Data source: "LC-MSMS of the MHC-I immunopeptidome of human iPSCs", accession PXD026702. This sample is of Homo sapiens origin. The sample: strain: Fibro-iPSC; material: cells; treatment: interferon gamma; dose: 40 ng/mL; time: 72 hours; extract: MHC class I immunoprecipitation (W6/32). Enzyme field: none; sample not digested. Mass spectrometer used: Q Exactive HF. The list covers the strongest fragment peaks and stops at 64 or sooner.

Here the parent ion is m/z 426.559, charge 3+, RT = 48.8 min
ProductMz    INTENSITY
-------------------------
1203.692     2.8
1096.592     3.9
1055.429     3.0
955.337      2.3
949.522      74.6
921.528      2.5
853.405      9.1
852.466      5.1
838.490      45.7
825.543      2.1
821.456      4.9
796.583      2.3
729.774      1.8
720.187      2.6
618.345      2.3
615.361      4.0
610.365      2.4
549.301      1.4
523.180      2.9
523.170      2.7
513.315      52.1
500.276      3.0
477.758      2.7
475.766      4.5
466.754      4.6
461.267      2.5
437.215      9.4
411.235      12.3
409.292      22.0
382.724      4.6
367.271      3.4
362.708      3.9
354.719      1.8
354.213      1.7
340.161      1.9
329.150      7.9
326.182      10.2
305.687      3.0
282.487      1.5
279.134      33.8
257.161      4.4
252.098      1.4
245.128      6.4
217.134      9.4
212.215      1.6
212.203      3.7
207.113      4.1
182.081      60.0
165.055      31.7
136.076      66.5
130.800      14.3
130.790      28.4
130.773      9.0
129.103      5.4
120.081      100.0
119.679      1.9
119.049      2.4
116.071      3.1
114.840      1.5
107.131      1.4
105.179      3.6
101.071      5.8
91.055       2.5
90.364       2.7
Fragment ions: y1 = 182.081 | y2 = 329.150 | b4 = 513.315 | b4 2+ = 257.161 | b5 = 610.365 | b5 2+ = 305.687 | b6 2+ = 354.213 | b7 2+ = 382.724 | b8 = 821.456 | b8 2+ = 411.235 | b9 = 949.522 | b10 = 1096.592 | b9-NH3 2+ = 466.754 | a9 = 921.528 | internal-PGGQ = 340.161 | internal-PPGGQ = 437.215 | imm Q = 101.071 | imm F = 120.081 | imm Y = 136.076
Peptide matches:
  RKLDPPGGQFY: 99%
Theoretical neutral mass: 1276.6564 Da | Intensity explained: 57% | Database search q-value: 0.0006 | Protein: CD2 antigen cytoplasmic tail-binding protein 2 (CD2BP2, O95400) | Measured neutral mass: 1276.655 Da